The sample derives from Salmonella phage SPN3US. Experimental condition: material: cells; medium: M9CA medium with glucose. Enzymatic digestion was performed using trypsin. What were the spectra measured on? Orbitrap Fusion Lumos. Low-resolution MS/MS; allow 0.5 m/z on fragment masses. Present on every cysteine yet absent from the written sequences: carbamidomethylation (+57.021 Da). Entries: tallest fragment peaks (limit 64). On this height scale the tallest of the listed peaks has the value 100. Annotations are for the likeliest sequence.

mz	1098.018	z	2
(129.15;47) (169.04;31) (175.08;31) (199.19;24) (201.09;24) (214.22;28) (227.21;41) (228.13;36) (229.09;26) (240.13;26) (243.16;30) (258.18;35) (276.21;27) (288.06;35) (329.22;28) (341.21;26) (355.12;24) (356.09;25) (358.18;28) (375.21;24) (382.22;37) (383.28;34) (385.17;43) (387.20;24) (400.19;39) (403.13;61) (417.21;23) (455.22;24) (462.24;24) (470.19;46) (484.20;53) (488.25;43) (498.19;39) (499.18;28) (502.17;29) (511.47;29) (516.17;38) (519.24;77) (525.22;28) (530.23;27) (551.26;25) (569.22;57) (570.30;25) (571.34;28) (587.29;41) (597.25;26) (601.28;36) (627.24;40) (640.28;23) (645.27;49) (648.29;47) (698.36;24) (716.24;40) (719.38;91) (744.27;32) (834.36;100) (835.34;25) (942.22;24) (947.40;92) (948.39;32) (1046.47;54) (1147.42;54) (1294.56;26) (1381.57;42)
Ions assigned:
| m/z | ion |
|---|---|
| 276.21 | y2 |
| 375.21 | y3 |
| 462.24 | y4 |
| 519.24 | y5 |
| 648.29 | y6 |
| 719.38 | y7 |
| 834.36 | y8 |
| 947.40 | y9 |
| 1046.47 | y10 |
| 1147.42 | y11 |
| 1294.56 | y12 |
| 1381.57 | y13 |
| 214.22 | b2 |
| 129.15 | y1-H2O |
| 502.17 | y5-NH3 |
| 484.20 | b5-NH3 |
| 597.25 | b6-NH3 |
| 243.16 | a3 |
| 358.18 | y3-NH3 or a4 |
| 835.34 | y8 iso1 |
| 948.39 | y9 iso1 |
Putative peptide: VNGDDLEASFTVIDAEGSVEK (prob. 0.99)
PTMs: none; Formula: C93H147N23O38; Explained intensity: 40%; Species: Salmonella phage; Stretches of unproven order: V1-N2, G3-A8, E20-K21